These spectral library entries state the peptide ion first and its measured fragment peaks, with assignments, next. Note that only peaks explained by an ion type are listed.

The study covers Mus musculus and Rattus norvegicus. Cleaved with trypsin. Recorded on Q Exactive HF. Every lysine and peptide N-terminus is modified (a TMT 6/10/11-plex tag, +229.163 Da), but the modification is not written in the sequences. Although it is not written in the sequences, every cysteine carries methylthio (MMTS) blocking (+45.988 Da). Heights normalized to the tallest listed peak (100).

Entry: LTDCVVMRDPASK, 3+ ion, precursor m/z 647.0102
112.086 4 immonium R-NH3
159.075 1 int(AS)
213.086 2 int(DP)
217.080 9 int(TD)
221.076 6 int(CV-CO)
230.169 100 intact tag
249.071 4 int(CV)
315.257 19 a1
343.252 30 b1
366.076 10 int(TDC)
376.273 19 y1
444.298 3 b2
463.305 10 y2
465.141 3 int(TDCV)
534.342 7 y3
559.326 55 b3
597.300 3 b8++
631.394 47 y4
641.007 3 prec-H2O+++
641.339 4 prec-NH3+++
654.815 33 b9++
680.331 3 a4
690.851 25 y10++
708.324 18 b4
746.420 7 y5
798.886 10 y12++
807.391 13 b5
906.458 11 b6
Confidence: very high, 99%